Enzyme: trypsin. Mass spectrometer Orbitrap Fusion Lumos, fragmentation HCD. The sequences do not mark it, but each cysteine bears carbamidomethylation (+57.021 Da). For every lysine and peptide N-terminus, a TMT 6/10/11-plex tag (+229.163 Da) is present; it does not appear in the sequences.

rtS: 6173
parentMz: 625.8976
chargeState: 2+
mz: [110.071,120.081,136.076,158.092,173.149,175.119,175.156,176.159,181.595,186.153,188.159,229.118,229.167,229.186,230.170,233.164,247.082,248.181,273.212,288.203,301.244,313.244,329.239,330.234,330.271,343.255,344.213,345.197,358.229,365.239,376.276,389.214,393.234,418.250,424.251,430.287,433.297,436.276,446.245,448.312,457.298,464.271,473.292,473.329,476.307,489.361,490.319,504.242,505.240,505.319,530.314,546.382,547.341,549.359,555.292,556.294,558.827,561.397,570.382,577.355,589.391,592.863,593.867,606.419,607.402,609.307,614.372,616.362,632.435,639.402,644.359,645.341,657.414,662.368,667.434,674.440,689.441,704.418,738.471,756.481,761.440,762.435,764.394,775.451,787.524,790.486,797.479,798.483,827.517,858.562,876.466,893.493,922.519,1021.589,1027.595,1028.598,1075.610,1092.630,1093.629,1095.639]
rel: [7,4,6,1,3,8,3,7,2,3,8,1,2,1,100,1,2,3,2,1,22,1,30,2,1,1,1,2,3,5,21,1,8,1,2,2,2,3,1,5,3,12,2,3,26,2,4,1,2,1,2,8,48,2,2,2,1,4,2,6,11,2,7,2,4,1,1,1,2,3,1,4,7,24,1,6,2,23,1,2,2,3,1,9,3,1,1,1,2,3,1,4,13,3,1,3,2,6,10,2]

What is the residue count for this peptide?
Peptide length = 7 residues.

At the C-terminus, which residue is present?
Lysine (K)

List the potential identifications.
YAIQGLK
Conf.: very strong

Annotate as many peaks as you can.
136.08 is immonium Y; 230.17 is intact tag; 365.24 is a1; 376.28 is y1; 393.23 is b1; 436.28 is a2; 464.27 is b2; 489.36 is y2; 546.38 is y3; 549.36 is a3; 577.36 is b3; 657.41 is y4-NH3; 674.44 is y4; 762.44 is b5; 787.52 is y5; 858.56 is y6

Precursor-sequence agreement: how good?
Computed m/z 625.8973, giving +0.5 ppm error.

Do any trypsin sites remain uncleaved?
There are none.

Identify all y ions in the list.
y1, y2, y3, y4, y5 and y6.

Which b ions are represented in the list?
b1, b2, b3 and b5.